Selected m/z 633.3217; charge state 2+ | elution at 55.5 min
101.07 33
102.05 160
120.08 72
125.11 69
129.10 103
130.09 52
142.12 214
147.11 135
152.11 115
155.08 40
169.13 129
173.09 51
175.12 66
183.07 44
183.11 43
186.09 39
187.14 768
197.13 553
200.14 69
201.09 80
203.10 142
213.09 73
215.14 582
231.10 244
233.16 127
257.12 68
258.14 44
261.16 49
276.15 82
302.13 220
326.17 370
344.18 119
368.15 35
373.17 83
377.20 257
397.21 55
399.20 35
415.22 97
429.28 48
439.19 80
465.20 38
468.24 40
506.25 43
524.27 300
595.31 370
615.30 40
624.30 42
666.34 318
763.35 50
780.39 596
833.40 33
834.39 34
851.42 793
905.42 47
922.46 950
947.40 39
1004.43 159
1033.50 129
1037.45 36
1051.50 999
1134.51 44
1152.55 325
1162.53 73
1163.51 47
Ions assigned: 1051.50 (y10) | 922.46 (y9) | 851.42 (y8) | 187.14 (a2) | 780.39 (y7) | 215.14 (b2) | 197.13 (b2-H2O) | 326.17 (b3-H2O) | 595.31 (y5) | 1152.55 (y11) | 666.34 (y6) | 524.27 (y4) | 377.20 (y3) | 231.10 (internal TE) | 302.13 (internal TEA) | 102.05 (imm. E) | 203.10 (internal TE-CO) | 147.11 (y1) | 1033.50 (y10-H2O) | 344.18 (b3) | 129.10 (y1-H2O) | 415.22 (b4) | 373.17 (internal TEAA) | 276.15 (y2) | 201.09 (internal EA) | 213.09 (internal TE-H2O) | 120.08 (imm. F) | 257.12 (internal AAN) | 397.21 (b4-H2O) | 130.09 (y1-NH3) | 173.09 (internal EA-CO) | 258.14 (y2-H2O) | 183.07 (internal EA-H2O) | 468.24 (b5-H2O) | 186.09 (internal AN) | 834.39 (y8-NH3)
Rank 1: LTEAANAAFTEK
Probability: 0.99
Other contenders: none
Calculated monoisotopic mass: 1264.6299 Da
Precursor mass error: -0.9 ppm
Bonds covered: 11 of 11
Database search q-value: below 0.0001
Precursor neutral mass: 1264.629 Da

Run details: Proteins were digested with trypsin. Setup: Orbitrap Exploris 480, HCD.